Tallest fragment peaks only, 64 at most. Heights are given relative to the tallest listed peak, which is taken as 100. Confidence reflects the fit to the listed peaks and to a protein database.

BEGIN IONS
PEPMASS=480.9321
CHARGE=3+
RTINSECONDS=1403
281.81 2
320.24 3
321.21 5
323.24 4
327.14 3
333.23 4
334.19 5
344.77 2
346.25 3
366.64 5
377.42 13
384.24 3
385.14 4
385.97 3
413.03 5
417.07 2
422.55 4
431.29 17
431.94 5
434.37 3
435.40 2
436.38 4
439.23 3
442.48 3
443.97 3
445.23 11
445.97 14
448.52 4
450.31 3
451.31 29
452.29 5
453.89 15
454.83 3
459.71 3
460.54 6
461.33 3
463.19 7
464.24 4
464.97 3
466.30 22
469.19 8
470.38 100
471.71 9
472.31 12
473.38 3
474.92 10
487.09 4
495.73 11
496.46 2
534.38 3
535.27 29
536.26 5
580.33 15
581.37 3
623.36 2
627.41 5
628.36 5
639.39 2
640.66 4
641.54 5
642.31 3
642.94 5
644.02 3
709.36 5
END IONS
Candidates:
- (+304.21)-QDPSEEK(+304.21) (prob. 0.90)
Mods: a TMTpro tag on the N-terminus and a TMTpro tag on K7
Chemical formula: C49[13C]14H103N11[15N]4O22
Precursor error: -0.6 ppm
Intensity explained: 19%
Bonds covered: 3 of 6
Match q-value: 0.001
From protein: Calsyntenin-1 (CLSTN1, O94985)
Organism: Homo sapiens
Neutral mass: 1439.774 Da
Order not shown by the fragments: Q1-S4
Ion assignments: b5(2+) = 431.29, y1 = 451.31, y1+i = 452.29, prec-H2O(3+) = 474.92, b6(2+) or y6-H2O(2+) = 495.73, y2 = 580.33, y2+i = 581.37, y3 = 709.36

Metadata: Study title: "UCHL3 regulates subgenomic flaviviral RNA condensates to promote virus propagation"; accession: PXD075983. Sample species: Homo sapiens. Experimental condition: strain: HEK293; material: streptavidin pulldown of cell lysate; extract: biotinylated proteins (BASU proximity labelling, streptavidin enrichment); mixed conditions: ZIKV sfRNA-BoxB or control RNA motif, Zika virus or mock infection. Protease: trypsin. Measured on Q Exactive HF (CID). The fragment scans are low resolution (about ±0.5 m/z).